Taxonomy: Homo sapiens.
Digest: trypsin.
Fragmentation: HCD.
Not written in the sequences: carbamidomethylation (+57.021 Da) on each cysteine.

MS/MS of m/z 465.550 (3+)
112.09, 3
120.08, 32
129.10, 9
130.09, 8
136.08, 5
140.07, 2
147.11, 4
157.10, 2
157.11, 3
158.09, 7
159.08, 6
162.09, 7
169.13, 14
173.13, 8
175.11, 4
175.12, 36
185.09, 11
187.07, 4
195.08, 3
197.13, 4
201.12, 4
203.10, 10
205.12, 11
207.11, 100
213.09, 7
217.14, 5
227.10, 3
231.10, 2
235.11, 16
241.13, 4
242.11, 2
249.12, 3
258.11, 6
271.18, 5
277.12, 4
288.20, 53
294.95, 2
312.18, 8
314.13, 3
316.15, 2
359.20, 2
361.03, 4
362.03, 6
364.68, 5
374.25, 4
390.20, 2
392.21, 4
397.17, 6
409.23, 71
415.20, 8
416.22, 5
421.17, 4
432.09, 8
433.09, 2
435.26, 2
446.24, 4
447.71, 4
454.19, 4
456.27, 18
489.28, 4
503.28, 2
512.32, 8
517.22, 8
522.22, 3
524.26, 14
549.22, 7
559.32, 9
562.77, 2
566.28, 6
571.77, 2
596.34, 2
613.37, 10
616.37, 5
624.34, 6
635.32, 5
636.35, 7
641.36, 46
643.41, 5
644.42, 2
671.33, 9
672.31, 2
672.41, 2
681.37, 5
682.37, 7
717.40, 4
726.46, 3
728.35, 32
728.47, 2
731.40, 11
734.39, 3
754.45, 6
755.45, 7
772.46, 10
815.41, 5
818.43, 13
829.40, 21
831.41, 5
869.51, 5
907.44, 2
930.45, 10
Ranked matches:
  SFETTTGFDPHR, probability 99%
Cleavages seen: 9 of 11
Taxon: Homo sapiens
Fragment annotation: 112.09 imm R-NH3 | 120.08 imm F | 157.11 y1-H2O | 158.09 y1-NH3 | 159.08 internal TG | 175.11 internal TT-CO | 175.12 y1 | 185.09 internal DP-CO | 203.10 internal TT | 205.12 y3++ | 207.11 a2 | 213.09 internal DP | 231.10 internal ET | 235.11 b2 | 249.12 internal FE-CO | 277.12 internal FE | 312.18 y2 | 364.68 y6++ | 392.21 y3-NH3 | 409.23 y3 | 415.20 y7++ | 421.17 internal TGFD | 524.26 y4 | 571.77 y10-H2O++ | 671.33 y5 | 728.35 y6 | 829.40 y7 | 930.45 y8